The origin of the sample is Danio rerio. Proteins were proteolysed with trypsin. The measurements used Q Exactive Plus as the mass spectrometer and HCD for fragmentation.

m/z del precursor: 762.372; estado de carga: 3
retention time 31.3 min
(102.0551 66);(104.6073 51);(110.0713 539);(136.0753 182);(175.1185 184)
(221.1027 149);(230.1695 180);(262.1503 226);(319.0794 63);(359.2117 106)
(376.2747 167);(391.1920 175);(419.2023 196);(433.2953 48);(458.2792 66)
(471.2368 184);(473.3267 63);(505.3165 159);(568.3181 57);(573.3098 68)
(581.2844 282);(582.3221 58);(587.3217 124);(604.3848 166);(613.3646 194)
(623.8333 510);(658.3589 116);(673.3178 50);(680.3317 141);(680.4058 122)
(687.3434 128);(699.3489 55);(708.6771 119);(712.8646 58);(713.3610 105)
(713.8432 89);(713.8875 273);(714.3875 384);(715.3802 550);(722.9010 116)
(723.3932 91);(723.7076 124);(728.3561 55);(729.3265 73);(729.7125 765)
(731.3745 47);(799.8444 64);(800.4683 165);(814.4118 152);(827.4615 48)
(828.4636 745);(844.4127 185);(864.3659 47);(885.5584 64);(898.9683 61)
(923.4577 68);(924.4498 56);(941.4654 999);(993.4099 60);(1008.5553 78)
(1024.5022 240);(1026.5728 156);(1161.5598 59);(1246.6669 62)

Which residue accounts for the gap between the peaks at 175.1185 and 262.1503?
Observed 87.0318, residue mass 87.0320, matched to serine (S).

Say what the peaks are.
y1 +R = 175.12, y2 +S = 262.15, y3 +E = 391.19, y7 = 844.41, y8 +P = 941.47, y8 2+ = 471.24, y12 2+ = 729.33, b1 +[TMT6plex]-E = 359.21, b2 +V = 458.28, b3 +E = 587.32, b4 +A = 658.36, b5 +G = 715.38, b6 +L = 828.46, b8 +PT = 1026.57, y8-H2O = 923.46, y9-H3PO4 = 1024.50, y10-H3PO4 = 1161.56, y10-H3PO4 2+ = 581.28, y12-H3PO4 2+ = 680.33, b8-H2O = 1008.56, b9-H2O 2+ = 573.31, b10-H3PO4 = 1246.67, b10-H3PO4 2+ = 623.83, b15-H3PO4 2+ = 898.97, a6 = 800.47, parent-H3PO4 3+ = 729.71, internal HT[Phospho] = 319.08, Imm-E = 102.06, Imm-H = 110.07, whole tag = 230.17

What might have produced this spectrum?
[TMT6plex]-EVEAGLPTHT[Phospho]PPLQDESR
How sure: high

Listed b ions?
b1, b2, b3, b4, b5, b6 and b8.

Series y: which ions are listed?
y1, y2, y3, y7, y8 and y12.

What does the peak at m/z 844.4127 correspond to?
The peak at m/z 844.4127 is y7: the last 7 residues (PLQDESR), charge 1+.